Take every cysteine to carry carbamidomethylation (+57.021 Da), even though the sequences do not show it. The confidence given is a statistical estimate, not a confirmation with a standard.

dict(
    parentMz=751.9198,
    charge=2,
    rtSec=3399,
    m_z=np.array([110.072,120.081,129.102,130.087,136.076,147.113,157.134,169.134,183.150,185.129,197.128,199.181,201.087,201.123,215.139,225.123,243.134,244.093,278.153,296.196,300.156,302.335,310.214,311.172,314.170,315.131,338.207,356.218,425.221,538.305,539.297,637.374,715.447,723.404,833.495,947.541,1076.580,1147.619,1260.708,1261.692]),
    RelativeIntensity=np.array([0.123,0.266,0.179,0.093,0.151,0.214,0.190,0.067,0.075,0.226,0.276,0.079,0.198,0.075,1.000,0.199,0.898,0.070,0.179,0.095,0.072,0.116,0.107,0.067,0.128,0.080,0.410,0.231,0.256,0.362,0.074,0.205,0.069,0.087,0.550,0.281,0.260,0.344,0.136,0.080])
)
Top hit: ELLAENPVVLFMK
Estimated confidence: firm
Other candidates: none
PTMs: none; Elemental formula: C70H115N15O19S; Mass error: +2.4 ppm; Share of listed intensity explained: 87%; Bond coverage: 10 of 12; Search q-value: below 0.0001; Measured neutral mass: 1501.825 Da; Order not shown by the fragments: E1-L2, P7-V8
Interpreted peaks: y1 = 147.11 | y2 = 278.15 | y3 = 425.22 | y4 = 538.31 | y5 = 637.37 | y7 = 833.50 | y8 = 947.54 | y9 = 1076.58 | y10 = 1147.62 | y11 = 1260.71 | b2 = 243.13 | b3 = 356.22 | y1-H2O = 129.10 | y1-NH3 = 130.09 | b2-H2O = 225.12 | b3-H2O = 338.21 | a2 = 215.14 | internal LA-CO = 157.13 | internal PV-CO = 169.13 | internal LA = 185.13 | internal PV = 197.13 | internal AE = 201.09 | internal EN = 244.09 | internal PVV = 296.20 | internal NPV = 311.17 | internal LAE = 314.17 | internal AEN = 315.13 | immonium F = 120.08

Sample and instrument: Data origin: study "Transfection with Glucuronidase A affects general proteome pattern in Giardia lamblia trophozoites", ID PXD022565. Sampled organism(s): Giardia duodenalis assemblage B. Conditions of this sample: strain: WBC6; material: trophozoites; genotype: wild type (untransfected); medium: modified TYI-S-33. The protease used was trypsin. Measured on Q Exactive HF (HCD).